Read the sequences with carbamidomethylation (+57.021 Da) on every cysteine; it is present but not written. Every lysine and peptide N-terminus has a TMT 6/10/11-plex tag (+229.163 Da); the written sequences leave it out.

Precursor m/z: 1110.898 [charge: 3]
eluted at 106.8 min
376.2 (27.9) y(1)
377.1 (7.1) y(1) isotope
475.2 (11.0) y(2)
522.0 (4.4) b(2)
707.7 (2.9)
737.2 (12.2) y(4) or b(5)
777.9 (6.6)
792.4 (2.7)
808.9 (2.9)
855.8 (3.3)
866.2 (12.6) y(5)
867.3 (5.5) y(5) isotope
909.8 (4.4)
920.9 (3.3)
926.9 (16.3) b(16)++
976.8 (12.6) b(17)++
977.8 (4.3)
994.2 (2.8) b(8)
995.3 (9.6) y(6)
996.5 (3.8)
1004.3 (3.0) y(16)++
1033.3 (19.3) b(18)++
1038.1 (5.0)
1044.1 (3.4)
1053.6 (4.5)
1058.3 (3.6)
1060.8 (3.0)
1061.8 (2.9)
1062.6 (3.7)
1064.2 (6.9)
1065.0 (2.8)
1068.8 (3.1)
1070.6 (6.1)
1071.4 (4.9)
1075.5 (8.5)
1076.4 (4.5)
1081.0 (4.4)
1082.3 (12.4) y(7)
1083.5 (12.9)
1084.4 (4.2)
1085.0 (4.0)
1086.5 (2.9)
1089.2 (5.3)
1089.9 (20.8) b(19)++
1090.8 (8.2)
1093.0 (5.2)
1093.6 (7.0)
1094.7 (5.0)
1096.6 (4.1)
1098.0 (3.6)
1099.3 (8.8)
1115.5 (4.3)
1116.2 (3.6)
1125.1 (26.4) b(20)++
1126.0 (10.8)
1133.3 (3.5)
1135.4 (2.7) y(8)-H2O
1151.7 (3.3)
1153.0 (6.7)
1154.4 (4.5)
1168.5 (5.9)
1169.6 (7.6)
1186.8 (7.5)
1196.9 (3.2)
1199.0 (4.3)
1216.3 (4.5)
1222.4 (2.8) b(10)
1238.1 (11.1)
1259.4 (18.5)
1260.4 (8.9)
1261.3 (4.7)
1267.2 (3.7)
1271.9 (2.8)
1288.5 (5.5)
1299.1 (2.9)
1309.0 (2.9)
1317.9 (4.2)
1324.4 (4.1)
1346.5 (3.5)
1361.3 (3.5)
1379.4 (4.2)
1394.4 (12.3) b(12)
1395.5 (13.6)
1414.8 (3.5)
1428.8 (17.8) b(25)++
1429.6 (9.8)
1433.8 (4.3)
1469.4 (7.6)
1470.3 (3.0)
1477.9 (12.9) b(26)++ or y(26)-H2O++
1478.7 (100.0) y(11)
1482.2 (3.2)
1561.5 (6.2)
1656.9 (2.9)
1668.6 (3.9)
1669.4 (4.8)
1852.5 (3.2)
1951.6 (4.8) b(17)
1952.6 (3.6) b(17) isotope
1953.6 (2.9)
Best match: EYGGTAGELDTASWNAVLLASEEDFVK - 0.99
PTMs: only the fixed ones
Theoretical neutral mass: 3329.6709 Da
Intensity explained: 48%
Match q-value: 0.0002
Protein: Alpha-tocopherol transfer protein-like (Ttpal, Q9D3D0)

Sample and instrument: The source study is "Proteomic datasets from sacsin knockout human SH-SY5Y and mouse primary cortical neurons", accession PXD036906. Sample from Mus musculus. Proteins were cut into peptides with trypsin. Precursor fragmentation: CID. Low-resolution MS/MS; allow 0.5 m/z on fragment masses.